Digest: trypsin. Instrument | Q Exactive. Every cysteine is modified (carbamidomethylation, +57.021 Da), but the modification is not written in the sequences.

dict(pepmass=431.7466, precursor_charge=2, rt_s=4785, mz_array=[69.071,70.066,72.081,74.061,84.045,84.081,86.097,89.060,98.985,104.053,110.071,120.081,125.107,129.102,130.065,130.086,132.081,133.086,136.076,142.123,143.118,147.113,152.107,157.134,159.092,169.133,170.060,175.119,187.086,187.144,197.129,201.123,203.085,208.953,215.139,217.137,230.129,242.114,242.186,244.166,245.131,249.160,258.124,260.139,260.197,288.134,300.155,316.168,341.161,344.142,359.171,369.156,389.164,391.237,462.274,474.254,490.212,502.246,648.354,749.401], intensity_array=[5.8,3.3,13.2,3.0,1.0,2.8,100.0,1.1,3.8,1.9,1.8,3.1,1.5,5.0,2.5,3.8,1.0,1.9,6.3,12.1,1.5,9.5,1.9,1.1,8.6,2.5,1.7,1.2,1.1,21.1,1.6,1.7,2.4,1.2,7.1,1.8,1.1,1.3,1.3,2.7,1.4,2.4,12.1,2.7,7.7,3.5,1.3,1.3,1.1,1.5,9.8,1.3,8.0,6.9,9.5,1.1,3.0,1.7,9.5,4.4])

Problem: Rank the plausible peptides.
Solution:
1. ITWAMIK - near certain, 99%

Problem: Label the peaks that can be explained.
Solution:
T immonium	74.061
K-NH3 immonium	84.081
L/I immonium	86.097
M immonium	104.053
y1-H2O	129.102
y1-NH3	130.086
y1	147.113
W immonium	159.092
a2	187.144
b2-H2O	197.129
int AM	203.085
b2	215.139
int MI-CO	217.137
int WA-CO	230.129
y2-H2O	242.186
int MI	245.131
int WA	258.124
int TW-CO	260.139
y2	260.197
int TW	288.134
y5-NH3 2+	316.168
int TWA-H2O	341.161
int TWA	359.171
int WAM	389.164
y3	391.237
y4	462.274
int TWAM	490.212
int WAMI	502.246
y5	648.354
y6	749.401